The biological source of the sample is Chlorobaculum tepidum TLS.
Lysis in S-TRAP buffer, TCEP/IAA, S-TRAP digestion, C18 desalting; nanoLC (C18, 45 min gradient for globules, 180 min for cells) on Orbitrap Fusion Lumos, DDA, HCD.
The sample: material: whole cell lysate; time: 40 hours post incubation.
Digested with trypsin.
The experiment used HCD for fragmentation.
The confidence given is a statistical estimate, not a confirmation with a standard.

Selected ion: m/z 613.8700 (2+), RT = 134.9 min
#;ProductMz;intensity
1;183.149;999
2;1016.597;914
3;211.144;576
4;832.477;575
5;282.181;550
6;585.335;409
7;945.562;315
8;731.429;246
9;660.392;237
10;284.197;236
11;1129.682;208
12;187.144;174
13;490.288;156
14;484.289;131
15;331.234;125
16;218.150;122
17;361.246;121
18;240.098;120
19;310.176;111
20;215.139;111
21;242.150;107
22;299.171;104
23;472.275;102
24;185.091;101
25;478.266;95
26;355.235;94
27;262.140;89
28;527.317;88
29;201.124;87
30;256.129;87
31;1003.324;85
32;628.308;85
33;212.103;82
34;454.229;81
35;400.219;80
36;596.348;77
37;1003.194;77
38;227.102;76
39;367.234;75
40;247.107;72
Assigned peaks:
* 361.246 = y3+ +TLK
* 490.288 = y4+ +E
* 660.392 = y6+ +GL
* 731.429 = y7+ +A
* 832.477 = y8+ +T
* 945.562 = y9+ +L
* 1016.597 = y10+ +A
* 1129.682 = y11+ +L
* 211.144 = b2+ +PL
* 282.181 = b3+ +A
* 472.275 = y4-H2O+
* 183.149 = a2+
* 187.144 = int LT-CO
* 215.139 = int LT
* 242.150 = int AGL
First choice: PLALTAGLETLK [99%]
Modifications: none | Matched intensity: 66% | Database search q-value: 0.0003 | Protein match: Glutamate-1-semialdehyde 2,1-aminomutase (hemL, Q8KAQ7) | Residues: 306-317 | Measured neutral mass: 1225.725 Da | Cleavage: one end was not made by the enzyme | Order not fixed by the main ion series: G7-L8, T10-K12